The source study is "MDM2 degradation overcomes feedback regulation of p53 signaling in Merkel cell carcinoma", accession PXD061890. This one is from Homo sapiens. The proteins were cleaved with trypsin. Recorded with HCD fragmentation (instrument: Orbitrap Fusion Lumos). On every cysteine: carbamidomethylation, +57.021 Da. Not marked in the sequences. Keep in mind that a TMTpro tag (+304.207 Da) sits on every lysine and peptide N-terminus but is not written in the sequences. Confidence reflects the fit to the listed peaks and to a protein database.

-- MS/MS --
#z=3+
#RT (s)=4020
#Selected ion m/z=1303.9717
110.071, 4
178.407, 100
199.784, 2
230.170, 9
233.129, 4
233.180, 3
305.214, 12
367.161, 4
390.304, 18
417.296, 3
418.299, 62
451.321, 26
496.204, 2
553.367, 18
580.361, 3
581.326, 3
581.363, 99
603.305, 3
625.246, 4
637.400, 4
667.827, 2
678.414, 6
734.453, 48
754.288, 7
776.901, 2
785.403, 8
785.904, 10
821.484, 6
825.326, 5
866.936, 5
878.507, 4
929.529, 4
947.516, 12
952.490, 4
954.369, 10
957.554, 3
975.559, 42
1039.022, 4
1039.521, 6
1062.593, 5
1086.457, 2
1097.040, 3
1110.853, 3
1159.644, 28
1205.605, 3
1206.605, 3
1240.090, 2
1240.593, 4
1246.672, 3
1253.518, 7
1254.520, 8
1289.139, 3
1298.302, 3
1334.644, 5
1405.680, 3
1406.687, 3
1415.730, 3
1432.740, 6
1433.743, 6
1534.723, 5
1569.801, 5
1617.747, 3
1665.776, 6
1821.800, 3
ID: LYPPGDEEEAELADSSGLYHEGSPSPGSPWK (prob. 99%)
Formula: C162[13C]14H259N37[15N]4O59
Theoretical neutral mass: 3908.8878 Da
Matched intensity: 70%
Bond coverage: 21 of 30
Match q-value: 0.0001
From protein: NFATC2-interacting protein (NFATC2IP, Q8NCF5)
Residues: 146-176
Organism: Homo sapiens
Precursor neutral mass: 3908.893 Da
Annotated peaks: H immonium 110.071, cleaved tag 305.214, int(PPGD) 367.161, a1 390.304, b1 418.299, y1 451.321, int(PPGDE) 496.204, a2 553.367, b2 581.363, int(PPGDEE) 625.246, y2 637.400, b3 678.414, y3 734.453, y12 2+ 785.403, y12 2+ iso1 785.904, y4 821.484, y13 2+ 866.936, y5 878.507, b6 947.516, y6-H2O 957.554, y6 975.559, y17 2+ 1039.022, y17 2+ iso1 1039.521, y7 1062.593, y8 1159.644, b8 1205.605, b8 iso1 1206.605, y9 1246.672, precursor-NH3 3+ 1298.302, b9 1334.644, b10 1405.680, b10 iso1 1406.687, y11 1432.740, y11 iso1 1433.743, b11 1534.723, y12 1569.801